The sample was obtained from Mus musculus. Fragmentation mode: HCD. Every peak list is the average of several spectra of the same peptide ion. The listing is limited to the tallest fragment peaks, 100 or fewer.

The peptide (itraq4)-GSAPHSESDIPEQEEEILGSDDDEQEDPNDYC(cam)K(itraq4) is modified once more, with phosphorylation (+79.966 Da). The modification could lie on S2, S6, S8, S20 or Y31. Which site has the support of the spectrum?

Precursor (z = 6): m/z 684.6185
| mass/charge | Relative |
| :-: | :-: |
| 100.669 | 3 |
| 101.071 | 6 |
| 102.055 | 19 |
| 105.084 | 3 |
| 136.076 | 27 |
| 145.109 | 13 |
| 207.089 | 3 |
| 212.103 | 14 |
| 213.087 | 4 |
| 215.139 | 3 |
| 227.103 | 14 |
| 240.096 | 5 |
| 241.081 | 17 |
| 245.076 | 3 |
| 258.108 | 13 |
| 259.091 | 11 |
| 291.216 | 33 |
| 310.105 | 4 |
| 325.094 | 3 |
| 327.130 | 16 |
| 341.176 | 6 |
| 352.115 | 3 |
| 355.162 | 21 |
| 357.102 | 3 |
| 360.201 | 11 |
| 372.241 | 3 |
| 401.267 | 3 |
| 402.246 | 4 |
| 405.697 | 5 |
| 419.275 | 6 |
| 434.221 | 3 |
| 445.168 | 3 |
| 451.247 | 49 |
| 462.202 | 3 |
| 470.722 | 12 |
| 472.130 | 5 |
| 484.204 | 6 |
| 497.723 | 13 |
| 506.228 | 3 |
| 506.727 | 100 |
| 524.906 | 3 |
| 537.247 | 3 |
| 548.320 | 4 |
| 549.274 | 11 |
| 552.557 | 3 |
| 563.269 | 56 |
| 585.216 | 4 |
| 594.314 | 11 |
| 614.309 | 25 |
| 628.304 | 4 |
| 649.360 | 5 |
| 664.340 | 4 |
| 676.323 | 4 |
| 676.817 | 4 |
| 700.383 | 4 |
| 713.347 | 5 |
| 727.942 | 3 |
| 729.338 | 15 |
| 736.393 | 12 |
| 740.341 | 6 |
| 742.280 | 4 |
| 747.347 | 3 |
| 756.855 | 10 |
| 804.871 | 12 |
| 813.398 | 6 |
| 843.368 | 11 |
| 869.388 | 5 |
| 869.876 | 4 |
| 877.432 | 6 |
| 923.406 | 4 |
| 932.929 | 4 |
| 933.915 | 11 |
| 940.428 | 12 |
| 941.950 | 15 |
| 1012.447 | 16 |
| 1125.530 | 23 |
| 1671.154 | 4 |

Ion(s) y3 at 614.309, y4 at 729.338 and y6 at 940.428: match for S20, no match for Y31. Evidence: b9++ at 506.727, b10++ at 563.269 and b10 at 1125.530. Fits S20. Does not fit S8. There is a fit between b9++ at 506.727, b10++ at 563.269 and b10 at 1125.530 and S20, and none between b9++ at 506.727, b10++ at 563.269 and b10 at 1125.530 and S6. It is on S20, making the peptide (itraq4)-GSAPHSESDIPEQEEEILGS(ph)DDDEQEDPNDYC(cam)K(itraq4).

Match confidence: confident, 99%
Annotated peaks: 101.071 = imm(Q); 102.055 = imm(E); 136.076 = imm(Y); 145.109 = intact tag; 212.103 = int PN; 213.087 = int DP; 227.103 = int PE; 240.096 = int EQ-H2O; 241.081 = int EE-H2O; 245.076 = int DE; 258.108 = int EQ; 259.091 = int EE; 291.216 = y1; 327.130 = int DPN; 341.176 = b6++; 355.162 = int PEQ; 360.201 = b3; 405.697 = b7++; 434.221 = y2-NH3; 451.247 = y2; 462.202 = y6-NH3++; 470.722 = y6++; 484.204 = int PEQE; 497.723 = b9-H2O++; 506.727 = b9++; 563.269 = b10++; 594.314 = b5; 614.309 = y3; 676.323 = b12++; 676.817 = b12++ 13C; 729.338 = y4; 740.341 = b13++; 742.280 = int PEQEEE; 804.871 = b14++; 869.388 = b15++; 869.876 = b15++ 13C; 923.406 = y6-NH3; 933.915 = b16++; 940.428 = y6; 1012.447 = b9; 1125.530 = b10